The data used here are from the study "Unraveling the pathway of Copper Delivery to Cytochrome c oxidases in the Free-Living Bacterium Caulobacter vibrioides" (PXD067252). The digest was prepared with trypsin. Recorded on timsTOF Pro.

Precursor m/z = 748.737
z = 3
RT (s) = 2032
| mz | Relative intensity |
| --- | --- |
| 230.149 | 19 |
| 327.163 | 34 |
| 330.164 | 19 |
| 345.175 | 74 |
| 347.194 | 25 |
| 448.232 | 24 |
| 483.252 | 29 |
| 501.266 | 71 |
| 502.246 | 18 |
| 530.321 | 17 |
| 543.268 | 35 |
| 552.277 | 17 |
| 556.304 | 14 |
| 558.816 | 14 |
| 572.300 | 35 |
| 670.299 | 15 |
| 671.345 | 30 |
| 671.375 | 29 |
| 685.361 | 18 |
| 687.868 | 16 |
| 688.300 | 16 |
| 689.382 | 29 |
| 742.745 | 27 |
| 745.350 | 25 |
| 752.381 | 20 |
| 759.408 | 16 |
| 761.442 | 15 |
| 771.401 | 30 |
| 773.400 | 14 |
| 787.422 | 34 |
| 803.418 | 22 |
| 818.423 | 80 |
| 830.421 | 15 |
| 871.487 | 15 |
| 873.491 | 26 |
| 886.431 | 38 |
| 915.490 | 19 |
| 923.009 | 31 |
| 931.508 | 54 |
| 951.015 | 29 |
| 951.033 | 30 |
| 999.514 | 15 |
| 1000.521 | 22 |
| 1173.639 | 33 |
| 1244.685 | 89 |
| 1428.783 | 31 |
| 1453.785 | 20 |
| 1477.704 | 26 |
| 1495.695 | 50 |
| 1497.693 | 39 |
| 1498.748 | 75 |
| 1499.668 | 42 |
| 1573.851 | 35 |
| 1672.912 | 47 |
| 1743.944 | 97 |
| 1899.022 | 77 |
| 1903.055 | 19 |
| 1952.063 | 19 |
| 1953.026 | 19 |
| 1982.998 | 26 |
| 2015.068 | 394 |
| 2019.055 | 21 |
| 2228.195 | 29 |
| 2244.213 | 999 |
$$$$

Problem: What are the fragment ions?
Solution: 347.194 [y3], 448.232 [y4], 689.382 [y6], 818.423 [y7], 931.508 [y8], 558.816 [y10^2+], 1173.639 [y11], 1244.685 [y12], 1573.851 [y15], 787.422 [y15^2+], 1672.912 [y16], 1743.944 [y17], 2015.068 [y20], 230.149 [b2], 345.175 [b3], 501.266 [b5], 572.300 [b6], 671.375 [b7], 871.487 [b9], 1000.521 [b10], 330.164 [y3-NH3], 999.514 [y20-NH3^2+], 327.163 [b3-H2O], 483.252 [b5-H2O], 742.745 [p-H2O^3+], 2244.213 [p]

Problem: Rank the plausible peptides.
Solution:
#1 TKDGVAVTVEAGGKIEQLTAEK (0.99)

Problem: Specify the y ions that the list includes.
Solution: y3, y4, y6, y7, y8, y10, y11, y12, y15, y16, y17 and y20.

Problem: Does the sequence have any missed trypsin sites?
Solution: Number missed: 2, directly after K2 and K14.

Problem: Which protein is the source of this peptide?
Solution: Dihydrolipoyl dehydrogenase (CCNA_01805, A0A0H3C955), residues 248 to 269.